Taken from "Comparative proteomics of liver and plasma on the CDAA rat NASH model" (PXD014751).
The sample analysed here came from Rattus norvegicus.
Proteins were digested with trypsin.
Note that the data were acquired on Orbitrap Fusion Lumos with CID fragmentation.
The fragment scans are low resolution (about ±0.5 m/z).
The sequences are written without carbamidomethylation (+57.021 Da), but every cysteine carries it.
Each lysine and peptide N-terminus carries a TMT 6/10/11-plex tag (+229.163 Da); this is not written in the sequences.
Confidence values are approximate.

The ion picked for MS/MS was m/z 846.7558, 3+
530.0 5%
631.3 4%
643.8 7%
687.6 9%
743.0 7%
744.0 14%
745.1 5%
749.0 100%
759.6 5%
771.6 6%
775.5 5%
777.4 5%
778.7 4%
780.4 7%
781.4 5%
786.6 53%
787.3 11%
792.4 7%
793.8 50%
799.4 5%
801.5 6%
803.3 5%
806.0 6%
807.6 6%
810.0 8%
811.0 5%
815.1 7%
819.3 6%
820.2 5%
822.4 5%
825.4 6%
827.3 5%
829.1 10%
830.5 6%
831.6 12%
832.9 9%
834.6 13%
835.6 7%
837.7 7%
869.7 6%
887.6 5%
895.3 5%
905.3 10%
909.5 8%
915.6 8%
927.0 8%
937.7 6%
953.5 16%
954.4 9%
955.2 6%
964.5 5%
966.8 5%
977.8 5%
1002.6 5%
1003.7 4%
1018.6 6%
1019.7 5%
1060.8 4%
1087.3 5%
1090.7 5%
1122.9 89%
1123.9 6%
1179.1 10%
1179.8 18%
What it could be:
1. M[Oxidation]RDLPSIDLSLVNEDDNAIY | likely, 80%
Measured neutral mass: 2537.246 Da
Fragment ions: 953.5 y8, 687.6 b10++, 744.0 b11++, 793.8 b12++, 1122.9 b18++, 1179.1 b19++, 954.4 y8 iso1